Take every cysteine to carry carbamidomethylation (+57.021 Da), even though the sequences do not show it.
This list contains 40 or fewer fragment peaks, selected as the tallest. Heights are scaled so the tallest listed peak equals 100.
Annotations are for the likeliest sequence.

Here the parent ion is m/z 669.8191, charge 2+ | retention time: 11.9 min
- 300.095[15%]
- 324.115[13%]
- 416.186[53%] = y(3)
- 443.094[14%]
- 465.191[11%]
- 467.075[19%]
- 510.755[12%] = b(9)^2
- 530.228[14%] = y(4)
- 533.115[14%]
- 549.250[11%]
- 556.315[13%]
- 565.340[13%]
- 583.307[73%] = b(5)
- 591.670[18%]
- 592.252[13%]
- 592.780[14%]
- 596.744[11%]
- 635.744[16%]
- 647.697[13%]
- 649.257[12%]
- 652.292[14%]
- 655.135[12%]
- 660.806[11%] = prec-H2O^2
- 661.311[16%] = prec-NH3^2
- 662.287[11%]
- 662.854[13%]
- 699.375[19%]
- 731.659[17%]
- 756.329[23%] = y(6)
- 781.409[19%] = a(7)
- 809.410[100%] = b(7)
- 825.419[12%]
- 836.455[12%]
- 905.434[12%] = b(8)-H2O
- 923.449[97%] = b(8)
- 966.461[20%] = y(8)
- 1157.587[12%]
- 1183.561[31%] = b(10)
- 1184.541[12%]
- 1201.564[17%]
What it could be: {"TDRPLPENPYH": "99%"}
PTMs: none; Molecular formula: C59H87N17O19; Precursor error: -9.5 ppm; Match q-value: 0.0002; Measured neutral mass: 1337.624 Da; Termini: one end was not made by the enzyme; Order not shown by the fragments: T1-R3, P4-L5, P6-E7

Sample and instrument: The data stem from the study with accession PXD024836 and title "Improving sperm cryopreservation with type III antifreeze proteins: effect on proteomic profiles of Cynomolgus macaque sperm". Conditions of this sample: organism: Macaca fascicularis; material: sperm. The protease used was trypsin. Recorded on timsTOF Pro.